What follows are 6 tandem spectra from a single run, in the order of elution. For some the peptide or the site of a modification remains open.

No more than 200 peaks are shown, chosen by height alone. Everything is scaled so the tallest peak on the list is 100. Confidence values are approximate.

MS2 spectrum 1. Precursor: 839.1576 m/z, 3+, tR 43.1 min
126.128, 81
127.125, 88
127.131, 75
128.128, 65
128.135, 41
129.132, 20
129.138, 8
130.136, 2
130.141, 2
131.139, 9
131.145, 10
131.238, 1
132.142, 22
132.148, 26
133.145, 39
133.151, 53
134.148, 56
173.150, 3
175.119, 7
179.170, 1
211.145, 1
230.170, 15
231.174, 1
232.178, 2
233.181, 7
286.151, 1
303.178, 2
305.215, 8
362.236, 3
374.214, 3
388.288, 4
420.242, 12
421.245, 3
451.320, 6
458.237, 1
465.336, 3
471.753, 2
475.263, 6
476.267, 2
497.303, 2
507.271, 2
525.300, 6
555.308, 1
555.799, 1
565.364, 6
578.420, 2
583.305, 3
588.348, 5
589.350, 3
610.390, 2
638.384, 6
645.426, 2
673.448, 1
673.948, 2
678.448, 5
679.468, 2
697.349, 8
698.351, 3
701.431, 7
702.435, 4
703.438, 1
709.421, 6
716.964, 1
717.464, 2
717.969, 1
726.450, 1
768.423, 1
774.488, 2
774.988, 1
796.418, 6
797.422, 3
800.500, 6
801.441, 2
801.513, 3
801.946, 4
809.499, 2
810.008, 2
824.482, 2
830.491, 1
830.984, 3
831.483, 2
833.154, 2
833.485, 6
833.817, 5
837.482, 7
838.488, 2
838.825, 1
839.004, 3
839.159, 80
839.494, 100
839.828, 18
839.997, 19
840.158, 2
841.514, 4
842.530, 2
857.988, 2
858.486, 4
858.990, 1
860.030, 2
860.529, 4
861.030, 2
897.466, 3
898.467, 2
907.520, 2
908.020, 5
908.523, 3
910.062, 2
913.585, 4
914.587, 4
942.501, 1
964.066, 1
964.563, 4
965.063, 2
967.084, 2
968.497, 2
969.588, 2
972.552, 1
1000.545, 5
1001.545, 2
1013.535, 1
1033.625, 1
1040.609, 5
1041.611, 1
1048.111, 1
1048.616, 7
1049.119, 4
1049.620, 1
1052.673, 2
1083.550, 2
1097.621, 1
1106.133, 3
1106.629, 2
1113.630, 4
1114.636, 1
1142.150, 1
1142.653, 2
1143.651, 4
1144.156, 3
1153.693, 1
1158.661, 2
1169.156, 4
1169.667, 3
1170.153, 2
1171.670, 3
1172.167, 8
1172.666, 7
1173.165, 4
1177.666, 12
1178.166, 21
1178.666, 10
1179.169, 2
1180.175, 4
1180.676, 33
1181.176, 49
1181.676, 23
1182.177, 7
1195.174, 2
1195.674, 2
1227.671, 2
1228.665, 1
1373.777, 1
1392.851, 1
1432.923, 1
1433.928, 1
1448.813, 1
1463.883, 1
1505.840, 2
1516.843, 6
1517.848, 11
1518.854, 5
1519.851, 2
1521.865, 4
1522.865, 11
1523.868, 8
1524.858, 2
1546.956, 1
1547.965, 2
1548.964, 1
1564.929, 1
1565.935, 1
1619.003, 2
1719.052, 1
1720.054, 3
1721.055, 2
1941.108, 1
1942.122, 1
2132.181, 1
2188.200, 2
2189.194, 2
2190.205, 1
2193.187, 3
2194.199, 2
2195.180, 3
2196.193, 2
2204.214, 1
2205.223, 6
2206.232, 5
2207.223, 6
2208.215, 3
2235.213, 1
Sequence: (+304.21)-DYNVTANSK(+304.21)LVIITAGAR at M+1
Posterior probability: 0.95
Source protein: L-lactate dehydrogenase A chain (LDHA, P00338)
Residues the ladder does not order: G16-A17
Identified fragments: y1 (175.119), y3 (303.178), y4 (374.214), y5 (475.263), y6 (588.348), y7 (701.431), y8 (800.500), y9 (913.585), y10++ (673.448), y11 (1432.923), y11++ (716.964), y12 (1546.956), y13++ (809.499), y14 (1719.052), y14++ (860.030), y17++ (1048.111), b1 (420.242), b2 (583.305), b3 (697.349), b4 (796.418), b5 (897.466), b6 (968.497), b9++ (801.441), b10++ (857.988), b11++ (907.520), b12++ (964.066), y3-NH3 (286.151), y5-NH3 (458.237), a2 (555.308), a4 (768.423), prec-NH3+++ (833.154), prec+++ (838.825), whole tag (305.215), reporter (126.128), reporter (127.125), reporter (127.131), reporter (128.128), reporter (128.135), reporter (129.132), reporter (129.138), reporter (130.136), reporter (130.141), reporter (131.139), reporter (131.145), reporter (132.142), reporter (132.148), reporter (133.145), reporter (133.151), reporter (134.148), b1 iso1 (421.245), y5 iso1 (476.267), y6 iso1 (589.350), y10++ iso1 (673.948), b3 iso1 (698.351), y7 iso1 (702.435), y7 iso2 (703.438), y11++ iso1 (717.464), y11++ iso2 (717.969), b4 iso1 (797.422), b9++ iso1 (801.946), prec-NH3+++ iso1 (833.485), prec-NH3+++ iso2 (833.817), prec+++ iso1 (839.159), prec+++ iso2 (839.494), prec+++ iso3 (839.828), b10++ iso1 (858.486), b10++ iso2 (858.990), y14++ iso1 (860.529), y14++ iso2 (861.030), b5 iso1 (898.467), b11++ iso1 (908.020), b11++ iso2 (908.523), y9 iso1 (914.587), b12++ iso1 (964.563), b12++ iso2 (965.063), y17++ iso1 (1048.616), y17++ iso2 (1049.119), y17++ iso3 (1049.620), y11 iso1 (1433.928), y12 iso1 (1547.965), y12 iso2 (1548.964), y14 iso1 (1720.054), y14 iso2 (1721.055)

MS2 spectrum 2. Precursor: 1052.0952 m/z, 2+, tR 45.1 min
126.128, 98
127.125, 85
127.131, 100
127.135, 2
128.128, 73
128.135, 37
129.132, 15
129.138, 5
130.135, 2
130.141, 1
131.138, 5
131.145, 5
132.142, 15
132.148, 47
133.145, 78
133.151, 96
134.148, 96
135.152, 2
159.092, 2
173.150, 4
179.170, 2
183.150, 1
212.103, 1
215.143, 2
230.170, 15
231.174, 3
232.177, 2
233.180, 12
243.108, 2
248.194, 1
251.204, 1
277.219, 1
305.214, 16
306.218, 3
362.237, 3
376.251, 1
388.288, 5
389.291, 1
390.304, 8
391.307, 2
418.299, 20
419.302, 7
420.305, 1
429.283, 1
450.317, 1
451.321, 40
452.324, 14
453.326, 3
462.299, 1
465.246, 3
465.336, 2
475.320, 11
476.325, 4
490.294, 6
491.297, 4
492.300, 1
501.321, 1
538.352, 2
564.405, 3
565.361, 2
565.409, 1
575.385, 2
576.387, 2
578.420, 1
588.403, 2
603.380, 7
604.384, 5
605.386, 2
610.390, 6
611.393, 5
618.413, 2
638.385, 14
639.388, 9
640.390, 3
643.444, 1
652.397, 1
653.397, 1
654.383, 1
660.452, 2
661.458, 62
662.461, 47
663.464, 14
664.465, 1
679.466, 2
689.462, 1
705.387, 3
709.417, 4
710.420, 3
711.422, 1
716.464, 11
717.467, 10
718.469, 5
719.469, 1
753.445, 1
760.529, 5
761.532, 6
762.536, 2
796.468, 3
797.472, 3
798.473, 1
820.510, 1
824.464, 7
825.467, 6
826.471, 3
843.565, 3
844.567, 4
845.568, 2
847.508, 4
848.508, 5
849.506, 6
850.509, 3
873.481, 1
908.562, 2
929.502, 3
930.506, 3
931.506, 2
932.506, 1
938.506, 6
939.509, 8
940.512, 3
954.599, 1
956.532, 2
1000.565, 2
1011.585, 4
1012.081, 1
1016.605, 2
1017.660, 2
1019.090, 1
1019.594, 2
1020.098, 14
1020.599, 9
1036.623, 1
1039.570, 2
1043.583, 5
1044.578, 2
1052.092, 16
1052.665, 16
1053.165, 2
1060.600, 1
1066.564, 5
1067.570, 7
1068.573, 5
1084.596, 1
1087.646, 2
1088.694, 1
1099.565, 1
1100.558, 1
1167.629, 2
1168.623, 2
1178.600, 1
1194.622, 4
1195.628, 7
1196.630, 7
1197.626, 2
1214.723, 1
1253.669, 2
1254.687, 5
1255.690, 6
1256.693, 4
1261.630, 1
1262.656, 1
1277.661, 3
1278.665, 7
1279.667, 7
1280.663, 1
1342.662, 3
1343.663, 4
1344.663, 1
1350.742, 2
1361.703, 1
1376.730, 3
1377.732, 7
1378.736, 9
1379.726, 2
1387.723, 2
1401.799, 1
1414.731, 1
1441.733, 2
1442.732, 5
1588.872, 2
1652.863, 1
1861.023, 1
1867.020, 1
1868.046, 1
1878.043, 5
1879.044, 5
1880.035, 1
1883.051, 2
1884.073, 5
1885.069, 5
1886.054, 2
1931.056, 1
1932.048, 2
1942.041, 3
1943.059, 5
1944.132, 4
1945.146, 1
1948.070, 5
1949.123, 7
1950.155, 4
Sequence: (+304.21)-LGYWNQQM(+15.99)VPIK(+304.21) at M+2
Posterior probability: 0.95
Source protein: Transcription elongation factor SPT5 (SUPT5H, O00267)
Residues the ladder does not order: none
Identified fragments: y1 (451.321), y2 (564.405), y3 (661.458), y4 (760.529), b1 (418.299), b2 (475.320), b3 (638.385), b4 (824.464), b5 (938.506), b6 (1066.564), b7 (1194.622), y3-H2O (643.444), y5-CH4SO (843.565), b8-CH4SO (1277.661), b9-CH4SO (1376.730), a1 (390.304), a3 (610.390), a4 (796.468), prec-CH4SO++ (1019.090), Imm-W (159.092), whole tag (305.214), reporter (126.128), reporter (127.125), reporter (127.131), reporter (127.135), reporter (128.128), reporter (128.135), reporter (129.132), reporter (129.138), reporter (130.135), reporter (130.141), reporter (131.138), reporter (131.145), reporter (132.142), reporter (132.148), reporter (133.145), reporter (133.151), reporter (134.148), reporter (135.152), whole tag iso1 (306.218), a1 iso1 (391.307), b1 iso1 (419.302), b1 iso2 (420.305), y1 iso1 (452.324), y1 iso2 (453.326), b2 iso1 (476.325), y2 iso1 (565.409), a3 iso1 (611.393), b3 iso1 (639.388), b3 iso2 (640.390), y3 iso1 (662.461), y3 iso2 (663.464), y3 iso3 (664.465), y4 iso1 (761.532), y4 iso2 (762.536), a4 iso1 (797.472), a4 iso2 (798.473), b4 iso1 (825.467), b4 iso2 (826.471), y5-CH4SO iso1 (844.567), y5-CH4SO iso2 (845.568), b5 iso1 (939.509), b5 iso2 (940.512), prec-CH4SO++ iso1 (1019.594), prec-CH4SO++ iso2 (1020.098), prec-CH4SO++ iso3 (1020.599), b6 iso1 (1067.570), b6 iso2 (1068.573), b7 iso1 (1195.628), b7 iso2 (1196.630), b7 iso3 (1197.626), b8-CH4SO iso1 (1278.665), b8-CH4SO iso2 (1279.667), b8-CH4SO iso3 (1280.663), b9-CH4SO iso1 (1377.732), b9-CH4SO iso2 (1378.736)

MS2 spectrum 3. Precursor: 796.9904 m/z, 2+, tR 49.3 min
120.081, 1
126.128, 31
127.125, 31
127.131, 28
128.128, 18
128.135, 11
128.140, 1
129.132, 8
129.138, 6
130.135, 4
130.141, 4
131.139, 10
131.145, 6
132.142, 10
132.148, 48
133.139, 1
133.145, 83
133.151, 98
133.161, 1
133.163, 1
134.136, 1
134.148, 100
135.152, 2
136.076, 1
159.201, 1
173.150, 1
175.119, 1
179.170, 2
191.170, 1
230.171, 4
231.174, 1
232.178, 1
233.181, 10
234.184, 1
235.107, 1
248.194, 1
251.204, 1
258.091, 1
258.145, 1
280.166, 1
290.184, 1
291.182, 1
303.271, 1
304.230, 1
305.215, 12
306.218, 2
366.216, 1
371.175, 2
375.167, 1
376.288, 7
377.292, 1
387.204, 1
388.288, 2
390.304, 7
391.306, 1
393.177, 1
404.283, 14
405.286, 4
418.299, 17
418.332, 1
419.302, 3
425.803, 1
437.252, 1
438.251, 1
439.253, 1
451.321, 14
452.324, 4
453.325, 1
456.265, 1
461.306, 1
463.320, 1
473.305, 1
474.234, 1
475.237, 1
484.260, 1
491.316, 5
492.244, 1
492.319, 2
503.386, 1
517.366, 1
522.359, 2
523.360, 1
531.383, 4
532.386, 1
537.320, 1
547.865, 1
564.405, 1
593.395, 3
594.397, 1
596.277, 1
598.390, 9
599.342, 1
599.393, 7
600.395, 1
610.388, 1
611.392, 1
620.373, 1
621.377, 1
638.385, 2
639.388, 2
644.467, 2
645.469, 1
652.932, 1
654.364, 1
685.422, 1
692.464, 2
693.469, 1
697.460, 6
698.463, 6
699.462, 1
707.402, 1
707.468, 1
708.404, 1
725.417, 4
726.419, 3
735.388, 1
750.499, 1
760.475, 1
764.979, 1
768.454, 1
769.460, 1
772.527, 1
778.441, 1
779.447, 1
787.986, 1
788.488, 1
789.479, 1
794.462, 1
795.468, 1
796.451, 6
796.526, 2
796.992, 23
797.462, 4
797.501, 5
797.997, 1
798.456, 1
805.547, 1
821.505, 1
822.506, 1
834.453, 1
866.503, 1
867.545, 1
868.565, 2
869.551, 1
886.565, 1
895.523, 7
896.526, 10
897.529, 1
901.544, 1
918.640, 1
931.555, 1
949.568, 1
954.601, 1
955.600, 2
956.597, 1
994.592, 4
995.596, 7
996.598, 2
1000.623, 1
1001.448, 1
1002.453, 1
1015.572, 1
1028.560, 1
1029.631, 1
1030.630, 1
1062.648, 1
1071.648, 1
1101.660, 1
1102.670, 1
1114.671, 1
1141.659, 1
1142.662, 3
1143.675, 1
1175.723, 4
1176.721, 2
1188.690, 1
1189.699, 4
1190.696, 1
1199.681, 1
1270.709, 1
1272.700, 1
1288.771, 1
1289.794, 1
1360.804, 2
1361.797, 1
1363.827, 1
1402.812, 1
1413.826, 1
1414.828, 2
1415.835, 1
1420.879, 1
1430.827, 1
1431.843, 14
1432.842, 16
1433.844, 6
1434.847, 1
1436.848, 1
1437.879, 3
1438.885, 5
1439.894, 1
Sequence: (+304.21)-VSFSAVVFK(+304.21) at M+1
Posterior probability: 0.99
Source protein: Fermitin family homolog 1 (FERMT1, Q9BQL6)
Residues the ladder does not order: A5-V6
Identified fragments: y1 (451.321), y2 (598.390), y3 (697.460), y6 (954.601), y7 (1101.660), y8 (1188.690), b1 (404.283), b2 (491.316), b3 (638.385), b4 (725.417), b6 (895.523), b7 (994.592), b8 (1141.659), b2-H2O (473.305), b3-H2O (620.373), b4-H2O (707.402), b5-H2O (778.441), a1 (376.288), a2 (463.320), a3 (610.388), internal SAV (258.145), internal SFSA (393.177), Imm-F (120.081), whole tag (305.215), reporter (126.128), reporter (127.125), reporter (127.131), reporter (128.128), reporter (128.135), reporter (128.140), reporter (129.132), reporter (129.138), reporter (130.135), reporter (130.141), reporter (131.139), reporter (131.145), reporter (132.142), reporter (132.148), reporter (133.139), reporter (133.145), reporter (133.151), reporter (134.148), reporter (135.152), whole tag iso1 (306.218), a1 iso1 (377.292), b1 iso1 (405.286), y1 iso1 (452.324), y1 iso2 (453.325), b2 iso1 (492.319), y2 iso1 (599.393), y2 iso2 (600.395), a3 iso1 (611.392), b3-H2O iso1 (621.377), b3 iso1 (639.388), y3 iso1 (698.463), y3 iso2 (699.462), b4-H2O iso1 (708.404), b4 iso1 (726.419), b5-H2O iso1 (779.447), b6 iso1 (896.526), b6 iso2 (897.529), y6 iso1 (955.600), y6 iso2 (956.597), b7 iso1 (995.596), b7 iso2 (996.598), y7 iso1 (1102.670), b8 iso1 (1142.662), b8 iso2 (1143.675), y8 iso1 (1189.699), y8 iso2 (1190.696)

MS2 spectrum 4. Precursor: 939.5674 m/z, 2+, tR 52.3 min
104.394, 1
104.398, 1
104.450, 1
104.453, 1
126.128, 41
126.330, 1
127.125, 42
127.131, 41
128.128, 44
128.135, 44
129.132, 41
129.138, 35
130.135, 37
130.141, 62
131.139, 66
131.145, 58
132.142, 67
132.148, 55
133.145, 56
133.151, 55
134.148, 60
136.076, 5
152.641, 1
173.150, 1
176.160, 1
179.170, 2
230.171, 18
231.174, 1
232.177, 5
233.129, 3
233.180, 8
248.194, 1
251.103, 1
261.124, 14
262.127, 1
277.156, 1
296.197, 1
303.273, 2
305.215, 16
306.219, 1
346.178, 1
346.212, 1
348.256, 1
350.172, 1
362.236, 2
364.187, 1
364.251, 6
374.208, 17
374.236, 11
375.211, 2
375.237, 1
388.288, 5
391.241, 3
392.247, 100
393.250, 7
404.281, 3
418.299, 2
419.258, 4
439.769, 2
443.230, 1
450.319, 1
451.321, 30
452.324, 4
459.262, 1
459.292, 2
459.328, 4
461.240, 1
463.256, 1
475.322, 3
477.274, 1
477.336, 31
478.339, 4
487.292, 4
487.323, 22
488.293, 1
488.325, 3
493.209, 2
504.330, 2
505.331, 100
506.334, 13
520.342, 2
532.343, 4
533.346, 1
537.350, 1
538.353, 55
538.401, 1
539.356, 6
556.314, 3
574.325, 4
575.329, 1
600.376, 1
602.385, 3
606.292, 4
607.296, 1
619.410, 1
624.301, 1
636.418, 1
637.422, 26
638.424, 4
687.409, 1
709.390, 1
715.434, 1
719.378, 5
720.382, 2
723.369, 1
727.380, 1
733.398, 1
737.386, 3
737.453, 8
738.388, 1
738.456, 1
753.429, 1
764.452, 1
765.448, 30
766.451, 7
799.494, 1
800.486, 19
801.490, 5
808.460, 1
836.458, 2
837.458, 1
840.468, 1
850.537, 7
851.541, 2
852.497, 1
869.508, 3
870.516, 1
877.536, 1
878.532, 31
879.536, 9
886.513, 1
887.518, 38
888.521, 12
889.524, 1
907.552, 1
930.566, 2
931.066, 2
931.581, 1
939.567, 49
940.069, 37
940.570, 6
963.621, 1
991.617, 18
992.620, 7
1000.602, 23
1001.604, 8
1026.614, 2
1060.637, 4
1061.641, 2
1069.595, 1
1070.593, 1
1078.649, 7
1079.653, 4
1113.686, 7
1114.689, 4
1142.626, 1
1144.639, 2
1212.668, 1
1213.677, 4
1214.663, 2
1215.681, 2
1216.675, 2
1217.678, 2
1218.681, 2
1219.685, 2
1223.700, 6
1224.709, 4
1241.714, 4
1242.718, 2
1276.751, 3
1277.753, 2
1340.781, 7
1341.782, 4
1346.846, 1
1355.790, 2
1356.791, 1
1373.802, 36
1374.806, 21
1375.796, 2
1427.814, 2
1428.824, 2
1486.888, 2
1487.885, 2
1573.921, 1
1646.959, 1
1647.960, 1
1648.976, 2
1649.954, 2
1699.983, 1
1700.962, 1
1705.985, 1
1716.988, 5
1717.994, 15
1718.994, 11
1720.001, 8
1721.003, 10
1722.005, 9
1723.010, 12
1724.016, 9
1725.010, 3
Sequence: (+304.21)-SIPYIISYVSK(+304.21)
Posterior probability: 0.99
Precursor mass error: +2.3 ppm
Source protein: Oxaloacetate tautomerase FAHD1, mitochondrial (FAHD1, Q6P587)
Termini: one end was not made by the enzyme
Residues the ladder does not order: none
Identified fragments: y1 (451.321), y2 (538.353), y3 (637.422), y4 (800.486), y5 (887.518), y6 (1000.602), y7 (1113.686), y8 (1276.751), y9 (1373.802), y9++ (687.409), y10 (1486.888), b1 (392.247), b2 (505.331), b3 (602.385), b4 (765.448), b5 (878.532), b6 (991.617), b7 (1078.649), b8 (1241.714), b9 (1340.781), b10 (1427.814), y2-H2O (520.342), y3-H2O (619.410), y5-H2O (869.508), y9-H2O (1355.790), b2-H2O (487.323), b7-H2O (1060.637), b8-H2O (1223.700), a1 (364.251), a2 (477.336), a4 (737.453), a5 (850.537), a6 (963.621), prec-H2O++ (930.566), prec++ (939.567), internal PY-CO (233.129), internal SY (251.103), internal PY (261.124), internal YI (277.156), internal ISY-H2O (346.178), internal SYV (350.172), internal ISY (364.187), internal IPY (374.208), internal ISYV (463.256), internal YIIS (477.274), internal IPYI (487.292), internal PYIIS (574.325), internal PYIISY (737.386), Imm-Y (136.076), whole tag (305.215), reporter (126.128), reporter (127.125), reporter (127.131), reporter (128.128), reporter (128.135), reporter (129.132), reporter (129.138), reporter (130.135), reporter (130.141), reporter (131.139), reporter (131.145), reporter (132.142), reporter (132.148), reporter (133.145), reporter (133.151), reporter (134.148), internal PY iso1 (262.127), whole tag iso1 (306.219), internal IPY iso1 (375.211), b1 iso1 (393.250), y1 iso1 (452.324), a2 iso1 (478.339), internal IPYI iso1 (488.293), b2-H2O iso1 (488.325), b2 iso1 (506.334), y2 iso1 (539.356), internal PYIIS iso1 (575.329), y3 iso1 (638.424), internal PYIISY iso1 (738.388), a4 iso1 (738.456), b4 iso1 (766.451), y4 iso1 (801.490), a5 iso1 (851.541), y5-H2O iso1 (870.516), b5 iso1 (879.536), y5 iso1 (888.521), y5 iso2 (889.524), prec-H2O++ iso1 (931.066), prec++ iso1 (940.069), prec++ iso2 (940.570), b6 iso1 (992.620), y6 iso1 (1001.604), b7-H2O iso1 (1061.641), b7 iso1 (1079.653), y7 iso1 (1114.689), b8-H2O iso1 (1224.709), b8 iso1 (1242.718), y8 iso1 (1277.753), b9 iso1 (1341.782), y9-H2O iso1 (1356.791), y9 iso1 (1374.806), b10 iso1 (1428.824), y10 iso1 (1487.885)

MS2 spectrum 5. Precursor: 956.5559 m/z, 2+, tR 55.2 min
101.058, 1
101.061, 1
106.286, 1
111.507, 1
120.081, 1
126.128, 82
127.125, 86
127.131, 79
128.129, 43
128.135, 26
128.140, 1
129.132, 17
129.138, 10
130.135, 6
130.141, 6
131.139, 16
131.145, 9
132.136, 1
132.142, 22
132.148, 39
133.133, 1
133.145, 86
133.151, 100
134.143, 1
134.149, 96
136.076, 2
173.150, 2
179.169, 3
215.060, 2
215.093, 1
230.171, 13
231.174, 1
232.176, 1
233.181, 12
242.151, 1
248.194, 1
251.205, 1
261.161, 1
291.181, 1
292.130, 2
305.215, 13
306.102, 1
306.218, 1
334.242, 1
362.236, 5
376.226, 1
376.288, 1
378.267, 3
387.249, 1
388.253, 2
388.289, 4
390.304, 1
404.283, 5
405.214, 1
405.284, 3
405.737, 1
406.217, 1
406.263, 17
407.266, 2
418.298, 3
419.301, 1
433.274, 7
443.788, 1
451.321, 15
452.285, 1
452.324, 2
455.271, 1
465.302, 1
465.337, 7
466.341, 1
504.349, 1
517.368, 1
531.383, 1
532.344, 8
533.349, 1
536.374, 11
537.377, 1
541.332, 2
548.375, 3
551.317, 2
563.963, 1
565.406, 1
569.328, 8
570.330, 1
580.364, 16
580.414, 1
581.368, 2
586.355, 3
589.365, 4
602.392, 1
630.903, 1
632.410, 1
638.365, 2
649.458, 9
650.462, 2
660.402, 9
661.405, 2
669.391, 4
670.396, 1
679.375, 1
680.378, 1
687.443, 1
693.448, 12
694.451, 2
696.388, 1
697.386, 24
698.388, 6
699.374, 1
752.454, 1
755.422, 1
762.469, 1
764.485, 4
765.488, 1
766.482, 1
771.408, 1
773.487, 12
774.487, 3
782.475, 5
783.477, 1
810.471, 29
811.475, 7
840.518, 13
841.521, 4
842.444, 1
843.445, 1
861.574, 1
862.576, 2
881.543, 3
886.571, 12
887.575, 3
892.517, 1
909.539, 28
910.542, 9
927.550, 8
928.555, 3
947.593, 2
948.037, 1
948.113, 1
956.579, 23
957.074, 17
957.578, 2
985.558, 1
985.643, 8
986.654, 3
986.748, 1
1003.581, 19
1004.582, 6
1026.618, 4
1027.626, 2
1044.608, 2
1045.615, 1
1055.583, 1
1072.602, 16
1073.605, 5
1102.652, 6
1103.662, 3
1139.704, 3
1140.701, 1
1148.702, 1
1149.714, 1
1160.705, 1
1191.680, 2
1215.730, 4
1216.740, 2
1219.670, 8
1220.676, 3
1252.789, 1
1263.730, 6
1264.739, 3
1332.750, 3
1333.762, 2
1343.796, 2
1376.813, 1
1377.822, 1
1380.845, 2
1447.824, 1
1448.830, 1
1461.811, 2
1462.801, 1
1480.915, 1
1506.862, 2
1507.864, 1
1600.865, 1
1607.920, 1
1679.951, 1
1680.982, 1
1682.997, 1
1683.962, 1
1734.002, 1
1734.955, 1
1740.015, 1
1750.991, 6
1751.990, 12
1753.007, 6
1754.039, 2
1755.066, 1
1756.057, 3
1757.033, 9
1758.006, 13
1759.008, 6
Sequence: unidentified

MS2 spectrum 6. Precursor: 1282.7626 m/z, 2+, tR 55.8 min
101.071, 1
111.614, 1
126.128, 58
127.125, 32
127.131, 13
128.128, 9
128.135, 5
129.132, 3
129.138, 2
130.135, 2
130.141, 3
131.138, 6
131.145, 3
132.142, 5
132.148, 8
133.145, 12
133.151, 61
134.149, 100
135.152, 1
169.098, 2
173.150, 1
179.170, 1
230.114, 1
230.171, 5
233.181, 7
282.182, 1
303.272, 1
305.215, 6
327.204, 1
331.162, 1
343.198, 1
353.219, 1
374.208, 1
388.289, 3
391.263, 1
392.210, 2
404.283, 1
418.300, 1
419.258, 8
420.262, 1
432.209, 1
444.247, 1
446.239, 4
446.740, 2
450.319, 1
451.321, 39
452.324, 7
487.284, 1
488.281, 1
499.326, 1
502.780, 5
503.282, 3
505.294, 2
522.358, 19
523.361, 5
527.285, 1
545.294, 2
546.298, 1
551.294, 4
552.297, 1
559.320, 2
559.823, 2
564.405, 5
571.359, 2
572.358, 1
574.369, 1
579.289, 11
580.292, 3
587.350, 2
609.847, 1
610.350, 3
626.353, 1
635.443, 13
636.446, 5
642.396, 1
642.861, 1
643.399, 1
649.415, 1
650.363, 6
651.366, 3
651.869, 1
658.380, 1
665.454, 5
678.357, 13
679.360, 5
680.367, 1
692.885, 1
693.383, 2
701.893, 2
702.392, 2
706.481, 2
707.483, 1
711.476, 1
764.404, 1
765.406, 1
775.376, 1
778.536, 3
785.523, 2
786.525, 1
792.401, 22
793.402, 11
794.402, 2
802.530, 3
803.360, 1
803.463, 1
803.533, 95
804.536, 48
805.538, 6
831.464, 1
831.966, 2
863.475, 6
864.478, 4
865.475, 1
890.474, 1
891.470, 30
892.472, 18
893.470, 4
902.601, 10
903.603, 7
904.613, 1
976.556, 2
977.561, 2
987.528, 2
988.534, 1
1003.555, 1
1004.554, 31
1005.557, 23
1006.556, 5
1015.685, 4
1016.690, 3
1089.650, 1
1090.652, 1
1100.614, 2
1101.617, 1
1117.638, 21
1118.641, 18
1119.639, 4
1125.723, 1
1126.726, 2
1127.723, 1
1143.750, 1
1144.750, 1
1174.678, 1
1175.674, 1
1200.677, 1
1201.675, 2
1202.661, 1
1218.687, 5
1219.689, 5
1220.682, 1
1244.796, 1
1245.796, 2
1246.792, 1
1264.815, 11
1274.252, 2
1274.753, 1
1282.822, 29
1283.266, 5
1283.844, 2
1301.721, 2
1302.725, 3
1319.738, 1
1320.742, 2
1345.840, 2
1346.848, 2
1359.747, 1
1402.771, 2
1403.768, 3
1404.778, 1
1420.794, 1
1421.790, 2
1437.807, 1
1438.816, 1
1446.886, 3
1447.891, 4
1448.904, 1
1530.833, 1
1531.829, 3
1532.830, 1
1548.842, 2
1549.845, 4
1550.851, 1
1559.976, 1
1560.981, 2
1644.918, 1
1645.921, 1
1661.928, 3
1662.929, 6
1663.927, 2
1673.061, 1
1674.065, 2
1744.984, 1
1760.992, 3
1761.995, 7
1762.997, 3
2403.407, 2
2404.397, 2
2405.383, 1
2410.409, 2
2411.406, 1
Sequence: (+304.21)-NC(+57.02)VNVLITTTQLVPALAK(+304.21) at M+1
Posterior probability: 0.99
Source protein: Protein phosphatase EYA3 (EYA3, Q99504)
Residues the ladder does not order: none
Identified fragments: y1 (451.321), y2 (522.358), y3 (635.443), y4 (706.481), y5 (803.533), y6 (902.601), y7 (1015.685), y8 (1143.750), y9 (1244.796), y10 (1345.840), y11 (1446.886), y12 (1559.976), y13 (1673.061), b1 (419.258), b2 (579.289), b3 (678.357), b4 (792.401), b5 (891.470), b6 (1004.554), b7 (1117.638), b8 (1218.687), b9 (1319.738), b10 (1420.794), b11 (1548.842), b12 (1661.928), b13 (1760.992), y8-NH3 (1126.726), b4-NH3 (775.376), b6-NH3 (987.528), b7-NH3 (1100.614), b8-H2O (1200.677), b9-H2O (1301.721), b10-H2O (1402.771), b11-H2O (1530.833), a1 (391.263), a2 (551.294), a3 (650.363), a4 (764.404), a5 (863.475), a6 (976.556), a7 (1089.650), internal PA (169.098), internal TQ (230.114), internal PAL (282.182), internal NVL (327.204), internal TTQ (331.162), internal TQL (343.198), internal PALA (353.219), internal TTTQ (432.209), internal TTQL (444.247), Imm-Q (101.071), whole tag (305.215), reporter (126.128), reporter (127.125), reporter (127.131), reporter (128.128), reporter (128.135), reporter (129.132), reporter (129.138), reporter (130.135), reporter (130.141), reporter (131.138), reporter (131.145), reporter (132.142), reporter (132.148), reporter (133.145), reporter (133.151), reporter (134.149), reporter (135.152), b1 iso1 (420.262), y1 iso1 (452.324), y2 iso1 (523.361), a2 iso1 (552.297), b2 iso1 (580.292), y3 iso1 (636.446), a3 iso1 (651.366), b3 iso1 (679.360), b3 iso2 (680.367), y4 iso1 (707.483), a4 iso1 (765.406), b4 iso1 (793.402), b4 iso2 (794.402), y5 iso1 (804.536), y5 iso2 (805.538), a5 iso1 (864.478), a5 iso2 (865.475), b5 iso1 (892.472), b5 iso2 (893.470), y6 iso1 (903.603), y6 iso2 (904.613), a6 iso1 (977.561), b6-NH3 iso1 (988.534), b6 iso1 (1005.557), b6 iso2 (1006.556), y7 iso1 (1016.690), a7 iso1 (1090.652), b7-NH3 iso1 (1101.617), b7 iso1 (1118.641), b7 iso2 (1119.639), y8-NH3 iso1 (1127.723), y8 iso1 (1144.750), b8-H2O iso1 (1201.675), b8 iso1 (1219.689), b8 iso2 (1220.682), y9 iso1 (1245.796), y9 iso2 (1246.792), b9-H2O iso1 (1302.725), b9 iso1 (1320.742), y10 iso1 (1346.848), b10-H2O iso1 (1403.768), b10-H2O iso2 (1404.778), b10 iso1 (1421.790), y11 iso1 (1447.891), y11 iso2 (1448.904), b11-H2O iso1 (1531.829), b11-H2O iso2 (1532.830), b11 iso1 (1549.845), b11 iso2 (1550.851), y12 iso1 (1560.981), b12 iso1 (1662.929), b12 iso2 (1663.927), y13 iso1 (1674.065), b13 iso1 (1761.995), b13 iso2 (1762.997)

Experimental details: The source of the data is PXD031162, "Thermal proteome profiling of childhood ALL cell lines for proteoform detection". Organism(s): Homo sapiens. Sample conditions: material: cells; health: childhood B cell precursor acute lymphoblastic leukemia; extract: soluble protein after heat treatment; fraction: 56. Digestion of the proteins employed trypsin. Instrument: Q Exactive HF (fragmentation by HCD).